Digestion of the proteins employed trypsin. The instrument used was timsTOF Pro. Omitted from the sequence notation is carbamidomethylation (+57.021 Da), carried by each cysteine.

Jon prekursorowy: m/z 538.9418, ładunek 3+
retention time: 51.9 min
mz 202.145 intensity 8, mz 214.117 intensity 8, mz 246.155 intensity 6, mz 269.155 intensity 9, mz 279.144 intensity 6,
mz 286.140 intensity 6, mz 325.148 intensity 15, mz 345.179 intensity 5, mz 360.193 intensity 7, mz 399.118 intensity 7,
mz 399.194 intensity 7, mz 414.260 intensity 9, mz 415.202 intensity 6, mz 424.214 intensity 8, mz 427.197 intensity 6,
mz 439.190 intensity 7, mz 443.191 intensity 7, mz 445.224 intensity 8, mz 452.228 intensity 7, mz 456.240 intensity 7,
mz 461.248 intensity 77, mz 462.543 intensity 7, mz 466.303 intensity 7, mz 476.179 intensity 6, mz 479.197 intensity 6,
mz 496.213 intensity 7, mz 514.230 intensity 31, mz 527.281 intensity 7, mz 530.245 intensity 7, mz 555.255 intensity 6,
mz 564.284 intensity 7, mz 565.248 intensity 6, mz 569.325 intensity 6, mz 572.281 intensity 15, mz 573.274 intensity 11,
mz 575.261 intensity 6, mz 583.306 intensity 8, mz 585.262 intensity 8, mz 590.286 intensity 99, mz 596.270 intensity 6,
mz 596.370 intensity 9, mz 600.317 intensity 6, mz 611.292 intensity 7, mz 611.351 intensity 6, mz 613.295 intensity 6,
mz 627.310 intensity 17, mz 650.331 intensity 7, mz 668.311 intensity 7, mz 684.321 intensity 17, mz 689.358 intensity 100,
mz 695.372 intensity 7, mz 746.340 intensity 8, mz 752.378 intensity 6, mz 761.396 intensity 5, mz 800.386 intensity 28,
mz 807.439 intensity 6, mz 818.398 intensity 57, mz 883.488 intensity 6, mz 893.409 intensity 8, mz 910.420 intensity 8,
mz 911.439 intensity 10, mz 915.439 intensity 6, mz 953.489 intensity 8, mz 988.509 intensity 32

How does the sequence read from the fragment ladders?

The precursor ion at m/z 538.9418 carries charge 3+, so its neutral mass is 1613.804 Da.

From a start of water plus a proton (19.018), the y ions read from the C-terminal end:
y2 246.155: +227.137 = a gap that could be A + R, or L/I + N, or Q + V
y3 360.193: +114.038 = N
y4 461.248: +101.055 = T
y5 590.286: +129.038 = E
y6 689.358: +99.072 = V
y7 818.398: +129.040 = E
y9 988.509: +170.111 = a gap that could be A + V, or G + L/I
Step from the last y ion to MH+: 626.30 = a gap of unknown composition

With a proton (1.007) as the starting point, the b ladder from the N-terminus reads:
b? 286.140: +285.133 = a gap that could be E + R, or V + W
b? 514.230: +228.090 = a gap that could be M + P, or N + N
b? 627.310: +113.080 = L/I
b? 684.321: +57.011 = G

Between the cleavages of b 684.321 and y 818.398, by the precursor mass: 113.10 = L/I

So far the sequence reads [gap 285.133][gap 228.090]LGLEVETN[gap 227.137], with masses in place of the unread parts. Any L could be I.

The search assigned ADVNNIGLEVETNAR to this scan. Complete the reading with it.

The gap of 285.133 is ADV, calculated 285.132.
The gap of 228.090 is NN, calculated 228.086.
The gap of 227.137 is AR, calculated 227.138.
Whole peptide: calculated 1613.801 Da, measured 1613.804.

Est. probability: 0.99
Peaks accounted for:
689.358	y6
590.286	y5
461.248	y4
818.398	y7
988.509	y9
514.230	b5
800.386	y7-H2O
627.310	b6
684.321	b7
572.281	y5-H2O
573.274	y5-NH3
214.117	VN internal
443.191	DVNN internal
360.193	y3
496.213	b5-H2O
286.140	b3
246.155	y2
345.179	y6²⁺